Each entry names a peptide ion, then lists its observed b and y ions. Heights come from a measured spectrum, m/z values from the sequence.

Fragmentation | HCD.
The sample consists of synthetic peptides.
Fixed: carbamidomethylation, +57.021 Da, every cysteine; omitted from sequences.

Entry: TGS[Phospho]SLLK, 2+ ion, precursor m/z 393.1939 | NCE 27
147.113 999 y(1)
159.076 420 b(2)
260.197 549 y(2)
326.075 50 b(3)
373.281 120 y(3)
460.313 260 y(4)
627.311 260 y(5)
684.333 200 y(6)

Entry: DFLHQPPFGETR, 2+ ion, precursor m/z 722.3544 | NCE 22
175.119 20 y(1)
263.103 30 b(2)
276.167 90 y(2)
376.187 80 b(3)
418.208 20 b(7) 2+
462.231 20 y(4)
513.246 220 b(4)
534.765 300 y(9) 2+
591.307 90 y(10) 2+
641.304 749 b(5)
664.841 110 y(11) 2+
706.352 40 y(6)
738.357 20 b(6)
803.405 999 y(7)
931.463 210 y(8)
982.478 30 b(8)
1068.522 40 y(9)
1168.542 30 b(10)

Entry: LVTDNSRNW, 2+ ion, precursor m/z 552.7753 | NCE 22
205.097 40 y(1)
213.160 649 b(2)
314.207 70 b(3)
319.140 30 y(2)
429.234 30 b(4)
446.699 330 y(7) 2+
450.730 20 b(8) 2+
475.241 30 y(3)
496.233 60 y(8) 2+
543.277 20 b(5)
562.273 60 y(4)
676.316 100 y(5)
786.410 20 b(7)
791.343 120 y(6)
892.391 999 y(7)
900.453 40 b(8)
991.459 50 y(8)

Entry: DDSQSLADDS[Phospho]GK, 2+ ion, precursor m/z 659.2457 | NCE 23
147.113 40 y(1)
204.134 30 y(2)
231.061 220 b(2)
318.093 90 b(3)
371.133 50 y(3)
446.152 170 b(4)
486.160 80 y(4)
500.703 60 y(9) 2+
533.184 210 b(5)
544.219 310 y(10) 2+
646.268 160 b(6)
672.224 949 y(6)
717.305 80 b(7)
785.308 390 y(7)
872.340 999 y(8)
1000.398 80 y(9)
1087.430 120 y(10)

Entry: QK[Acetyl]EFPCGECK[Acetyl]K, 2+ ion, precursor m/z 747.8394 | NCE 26
147.113 30 y(1)
299.171 130 b(2)
317.218 40 y(2)
428.214 100 b(3)
460.702 200 y(7) 2+
477.249 80 y(3)
534.236 90 y(8) 2+
575.282 70 b(4)
606.292 10 y(4)
663.313 100 y(5)
683.810 30 y(10) 2+
823.344 80 y(6)
920.396 999 y(7)
1018.430 10 b(8)
1067.465 230 y(8)
1196.507 240 y(9)
1348.566 20 b(10)